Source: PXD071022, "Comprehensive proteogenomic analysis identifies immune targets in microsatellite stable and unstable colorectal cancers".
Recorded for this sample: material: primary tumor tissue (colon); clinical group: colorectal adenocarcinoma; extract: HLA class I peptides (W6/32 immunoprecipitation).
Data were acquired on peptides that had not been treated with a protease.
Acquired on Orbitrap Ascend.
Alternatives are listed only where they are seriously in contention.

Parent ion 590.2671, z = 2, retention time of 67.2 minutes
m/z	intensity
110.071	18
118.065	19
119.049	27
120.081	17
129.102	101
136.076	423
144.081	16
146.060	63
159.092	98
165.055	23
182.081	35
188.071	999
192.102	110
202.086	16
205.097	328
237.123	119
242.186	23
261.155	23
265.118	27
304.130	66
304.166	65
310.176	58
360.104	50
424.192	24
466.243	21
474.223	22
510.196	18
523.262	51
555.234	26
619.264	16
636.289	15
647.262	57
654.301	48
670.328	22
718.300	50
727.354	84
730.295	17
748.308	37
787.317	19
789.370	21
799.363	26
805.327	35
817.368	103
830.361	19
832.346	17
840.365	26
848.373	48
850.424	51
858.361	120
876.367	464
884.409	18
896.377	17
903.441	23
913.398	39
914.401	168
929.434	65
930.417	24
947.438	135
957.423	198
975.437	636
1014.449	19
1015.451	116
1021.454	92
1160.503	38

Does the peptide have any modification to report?
No modifications to list.

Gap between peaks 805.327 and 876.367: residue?
The gap comes to 71.040. The residue that fits is alanine (A), residue mass 71.037.

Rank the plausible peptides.
1. GTYMGHTGAVW: near certain

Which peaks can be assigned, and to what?
110.07 -> H immonium | 136.08 -> Y immonium | 159.09 -> W immonium | 205.10 -> y1 | 237.12 -> int. TY-CO | 265.12 -> int. TY | 304.13 -> b3-H2O | 304.17 -> y2 | 510.20 -> b5 | 619.26 -> a6 | 647.26 -> b6 | 670.33 -> y6 | 727.35 -> y7 | 730.30 -> b7-H2O | 748.31 -> b7 | 787.32 -> b8-H2O | 805.33 -> b8 | 848.37 -> a9 | 858.36 -> b9-H2O | 876.37 -> b9 | 947.44 -> a10 | 957.42 -> b10-H2O | 975.44 -> b10 | 1021.45 -> y9

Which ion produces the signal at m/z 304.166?
Ion y2 is the peak at m/z 304.166: the last 2 residues (VW), charge 1+.

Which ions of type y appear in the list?
y1, y2, y6, y7 and y9.

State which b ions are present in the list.
b5, b6, b7, b8, b9 and b10.

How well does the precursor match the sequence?
The m/z calculates to 590.2662, so the error is +1.5 ppm.